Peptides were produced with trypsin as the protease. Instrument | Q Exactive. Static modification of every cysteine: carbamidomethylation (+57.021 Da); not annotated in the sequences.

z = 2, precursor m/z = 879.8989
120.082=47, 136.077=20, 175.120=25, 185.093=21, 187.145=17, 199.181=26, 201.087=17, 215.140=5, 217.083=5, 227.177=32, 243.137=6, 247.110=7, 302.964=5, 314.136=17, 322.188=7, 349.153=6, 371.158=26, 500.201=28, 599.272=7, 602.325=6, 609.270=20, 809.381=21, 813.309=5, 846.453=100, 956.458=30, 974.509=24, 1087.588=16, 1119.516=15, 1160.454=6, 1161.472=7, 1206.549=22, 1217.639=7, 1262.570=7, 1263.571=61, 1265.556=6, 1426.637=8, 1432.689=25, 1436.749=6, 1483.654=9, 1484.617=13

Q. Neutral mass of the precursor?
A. 1757.783 Da = 2 × (m/z − 1.00728).

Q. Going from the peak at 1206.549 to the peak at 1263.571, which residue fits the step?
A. The spacing of 57.022 matches glycine (G), whose residue mass is 57.021.

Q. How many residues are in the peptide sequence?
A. Number of residues: 16.

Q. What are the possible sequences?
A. GAFGYGSYFSLSTMDR
Confidence: 99%

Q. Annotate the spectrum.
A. 175.120 y1, 609.270 y5, 809.381 y7, 956.458 y8, 1119.516 y9, 1206.549 y10, 1263.571 y11, 1426.637 y12, 1483.654 y13, 120.082 imm F, 136.077 imm Y